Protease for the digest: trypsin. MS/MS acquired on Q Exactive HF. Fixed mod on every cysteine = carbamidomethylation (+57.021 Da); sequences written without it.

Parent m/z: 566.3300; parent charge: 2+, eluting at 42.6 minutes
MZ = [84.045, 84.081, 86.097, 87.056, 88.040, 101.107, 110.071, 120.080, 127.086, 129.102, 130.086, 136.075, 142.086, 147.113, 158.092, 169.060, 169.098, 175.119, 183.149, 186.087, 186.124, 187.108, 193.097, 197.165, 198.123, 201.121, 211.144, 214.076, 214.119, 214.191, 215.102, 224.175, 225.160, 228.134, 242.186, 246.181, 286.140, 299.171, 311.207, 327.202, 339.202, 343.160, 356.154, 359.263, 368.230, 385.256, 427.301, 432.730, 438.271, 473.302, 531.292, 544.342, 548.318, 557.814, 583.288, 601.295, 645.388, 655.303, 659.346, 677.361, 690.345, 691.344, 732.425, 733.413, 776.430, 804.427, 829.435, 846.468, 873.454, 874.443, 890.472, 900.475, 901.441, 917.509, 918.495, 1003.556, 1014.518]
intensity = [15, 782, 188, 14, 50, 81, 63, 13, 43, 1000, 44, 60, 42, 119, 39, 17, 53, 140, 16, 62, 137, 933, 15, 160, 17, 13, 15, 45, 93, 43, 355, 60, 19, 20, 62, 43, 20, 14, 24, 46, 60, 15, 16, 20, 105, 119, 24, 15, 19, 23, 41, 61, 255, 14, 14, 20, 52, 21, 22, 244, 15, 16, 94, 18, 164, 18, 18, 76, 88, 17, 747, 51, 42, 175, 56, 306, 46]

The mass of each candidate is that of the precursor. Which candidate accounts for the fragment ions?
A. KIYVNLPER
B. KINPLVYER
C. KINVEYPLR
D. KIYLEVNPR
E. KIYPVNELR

Candidate C. b and y ions with a match: 4 for A, 5 for B, 8 for C, 4 for D and 5 for E.

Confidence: near certain, 99%
Assigned peaks:
* 175.119 = y1
* 385.256 = y3
* 548.318 = y4
* 677.361 = y5
* 776.430 = y6
* 890.472 = y7
* 1003.556 = y8
* 242.186 = b2
* 158.092 = y1-17
* 368.230 = y3-17
* 531.292 = y4-17
* 659.346 = y5-18
* 873.454 = y7-17
* 224.175 = b2-18
* 225.160 = b2-17
* 339.202 = b3-17
* 438.271 = b4-17
* 101.107 = a1
* 214.191 = a2
* 557.814 = parent-17^2
* 327.202 = int INV
* 343.160 = int NVE
* 84.045 = immonium E-18
* 84.081 = immonium K-17
* 86.097 = immonium L/I
* 87.056 = immonium N
* 136.075 = immonium Y